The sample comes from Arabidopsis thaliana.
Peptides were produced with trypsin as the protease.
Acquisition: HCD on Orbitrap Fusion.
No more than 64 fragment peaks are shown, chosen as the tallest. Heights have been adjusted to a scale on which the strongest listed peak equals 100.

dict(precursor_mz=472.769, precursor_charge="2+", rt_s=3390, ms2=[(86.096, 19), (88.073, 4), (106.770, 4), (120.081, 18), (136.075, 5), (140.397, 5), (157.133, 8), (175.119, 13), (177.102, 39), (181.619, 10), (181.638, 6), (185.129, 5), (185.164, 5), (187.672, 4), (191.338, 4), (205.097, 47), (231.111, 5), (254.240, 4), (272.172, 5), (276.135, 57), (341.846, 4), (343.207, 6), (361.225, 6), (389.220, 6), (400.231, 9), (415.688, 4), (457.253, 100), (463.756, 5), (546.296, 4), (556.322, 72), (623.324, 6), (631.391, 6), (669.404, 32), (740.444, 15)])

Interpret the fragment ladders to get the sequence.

Precursor m/z = 472.769, charge = 2+, neutral mass = 943.523 Da.

The y ions, taken from the C-terminus, build up from water plus a proton (19.018):
y1 175.119: +156.101 = R
y3 343.207: +168.088 = a gap that could be A + P
y4 400.231: +57.024 = G
y5 457.253: +57.022 = G
y6 556.322: +99.069 = V
y7 669.404: +113.082 = L/I
y8 740.444: +71.040 = A
Intact peptide (MH+) less the final y ion: 204.09 = a gap that could be F + G

The b series goes from the N-terminus, and its starting value is a proton (1.007):
b2 205.097: +204.090 = a gap that could be F + G
b3 276.135: +71.038 = A
b4 389.220: +113.085 = L/I

Putting the steps together: <204.090>ALVGG<168.088>R. This is not a full sequence. Read L as L or I.

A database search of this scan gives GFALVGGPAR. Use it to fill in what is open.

204.090 Da is GF, whose residues add up to 204.090.
168.088 Da is PA, whose residues add up to 168.090.
The peptide's calculated mass is 943.524 Da.

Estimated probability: 99%
Labelled peaks: 175.119: y1 +R; 343.207: y3 +PA; 400.231: y4 +G; 457.253: y5 +G; 556.322: y6 +V; 669.404: y7 +L; 740.444: y8 +A; 205.097: b2 +GF; 276.135: b3 +A; 389.220: b4 +L; 177.102: a2; 361.225: a4; 157.133: AL-CO internal; 185.129: AL internal; 86.096: immonium L/I; 120.081: immonium F